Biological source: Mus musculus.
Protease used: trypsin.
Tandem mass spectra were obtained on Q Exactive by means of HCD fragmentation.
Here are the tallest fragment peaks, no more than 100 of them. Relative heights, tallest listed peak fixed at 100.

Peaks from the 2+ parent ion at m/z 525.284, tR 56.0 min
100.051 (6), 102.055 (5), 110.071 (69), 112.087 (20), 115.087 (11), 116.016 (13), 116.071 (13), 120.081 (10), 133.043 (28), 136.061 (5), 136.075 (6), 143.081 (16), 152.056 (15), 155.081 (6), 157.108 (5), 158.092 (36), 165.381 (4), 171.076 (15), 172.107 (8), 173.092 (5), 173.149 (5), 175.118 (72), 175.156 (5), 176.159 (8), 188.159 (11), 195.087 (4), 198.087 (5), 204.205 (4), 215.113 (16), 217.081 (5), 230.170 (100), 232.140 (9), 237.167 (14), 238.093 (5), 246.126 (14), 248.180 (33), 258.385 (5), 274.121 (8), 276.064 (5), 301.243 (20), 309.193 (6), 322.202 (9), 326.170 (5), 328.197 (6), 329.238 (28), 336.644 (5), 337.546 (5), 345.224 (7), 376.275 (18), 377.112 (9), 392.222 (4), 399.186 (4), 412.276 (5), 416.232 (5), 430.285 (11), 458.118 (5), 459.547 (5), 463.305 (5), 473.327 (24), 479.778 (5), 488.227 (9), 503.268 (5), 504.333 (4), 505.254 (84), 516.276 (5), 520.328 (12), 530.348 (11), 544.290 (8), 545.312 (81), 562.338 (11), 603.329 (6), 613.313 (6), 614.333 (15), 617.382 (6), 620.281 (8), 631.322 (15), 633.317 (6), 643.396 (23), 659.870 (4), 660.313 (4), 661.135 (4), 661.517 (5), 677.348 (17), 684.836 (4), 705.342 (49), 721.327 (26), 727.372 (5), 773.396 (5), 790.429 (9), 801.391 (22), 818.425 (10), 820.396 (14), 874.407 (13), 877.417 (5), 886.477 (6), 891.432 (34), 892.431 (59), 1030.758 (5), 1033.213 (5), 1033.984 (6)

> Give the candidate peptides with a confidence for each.
[TMT6plex]-VTDC[Carbamidomethyl]LGR (99%)

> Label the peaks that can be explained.
| m/z | ion |
|---|---|
| 230.17 | intact tag |
| 505.25 | y4+ |
| 545.31 | b3+ |
| 175.12 | y1+ |
| 705.34 | b4+ |
| 158.09 | y1-NH3+ |
| 133.04 | immonium C(cam) |
| 329.24 | b1+ |
| 721.33 | y6+ |
| 301.24 | a1+ |
| 112.09 | immonium R-NH3 |
| 677.35 | a4+ |
| 215.11 | y2-NH3+ |
| 430.29 | b2+ |
| 818.43 | b5+ |
| 377.11 | internal TDC[Carbamidomethyl] |
| 790.43 | a5+ |
| 232.14 | y2+ |
| 488.23 | y4-NH3+ |
| 620.28 | y5+ |
| 345.22 | y3+ |
| 328.20 | y3-NH3+ |
| 157.11 | y1-H2O+ |
| 516.28 | p-H2O++ |
| 412.28 | b2-H2O+ |

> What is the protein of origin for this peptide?
Phospholipid scramblase 4 (Plscr4, P58196), residues 174 to 180.